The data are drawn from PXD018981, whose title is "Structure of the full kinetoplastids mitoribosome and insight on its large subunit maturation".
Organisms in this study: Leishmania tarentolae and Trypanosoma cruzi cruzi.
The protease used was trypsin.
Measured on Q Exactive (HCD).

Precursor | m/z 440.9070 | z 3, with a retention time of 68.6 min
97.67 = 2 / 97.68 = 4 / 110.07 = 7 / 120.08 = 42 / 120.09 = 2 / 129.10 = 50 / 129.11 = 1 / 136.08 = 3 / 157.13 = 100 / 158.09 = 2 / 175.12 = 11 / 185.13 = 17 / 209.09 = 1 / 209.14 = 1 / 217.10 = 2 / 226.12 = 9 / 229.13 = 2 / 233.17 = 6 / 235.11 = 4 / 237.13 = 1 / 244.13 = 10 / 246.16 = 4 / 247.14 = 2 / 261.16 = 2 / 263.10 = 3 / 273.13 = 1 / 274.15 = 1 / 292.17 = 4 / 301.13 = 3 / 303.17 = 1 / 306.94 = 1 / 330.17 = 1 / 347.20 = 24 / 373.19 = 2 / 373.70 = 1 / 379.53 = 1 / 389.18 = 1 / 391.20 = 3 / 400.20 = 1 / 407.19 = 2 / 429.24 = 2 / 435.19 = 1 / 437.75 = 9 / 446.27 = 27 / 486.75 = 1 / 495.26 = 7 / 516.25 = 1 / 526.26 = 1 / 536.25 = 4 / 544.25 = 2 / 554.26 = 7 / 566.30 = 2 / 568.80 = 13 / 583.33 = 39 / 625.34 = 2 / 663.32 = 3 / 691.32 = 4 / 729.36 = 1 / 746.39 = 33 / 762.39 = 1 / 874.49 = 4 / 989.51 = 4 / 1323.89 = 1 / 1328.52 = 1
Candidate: ALFDKYHVTAR
P(correct): 99%
Competing matches: nothing close
Molecular formula: C61H93N17O16; Calculated mass: 1319.6986 Da; Error: +0.4 ppm; Intensity explained: 81%; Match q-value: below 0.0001; Protein match: Uncharacterized protein (LtaPh_2710600, A0A640KKI3); Residues: 937-947; Protein's organism: Leishmania tarentolae; Neutral mass: 1319.699 Da; Stretches of unproven order: none
Peak identities:
110.07,imm H
120.08,imm F
129.11,imm R
136.08,imm Y
157.13,a2
158.09,y1-NH3
175.12,y1
185.13,b2
209.14,int HV-CO
229.13,y2-NH3
233.17,int LF-CO
235.11,int FD-CO
237.13,int HV
244.13,int DK
246.16,y2
261.16,int LF
263.10,int FD
273.13,int YH-CO
292.17,y5++
301.13,int YH
330.17,y3-NH3
347.20,y3
373.70,y6++
379.53,y9+++
391.20,int FDK
400.20,int YHV
407.19,int DKY
437.75,y7++
446.27,y4
486.75,y8-NH3++
495.26,y8++
544.25,int DKYH
554.26,int FDKY
566.30,y5-NH3
568.80,y9++
583.33,y5
625.34,y10++
729.36,y6-NH3
746.39,y6
874.49,y7
989.51,y8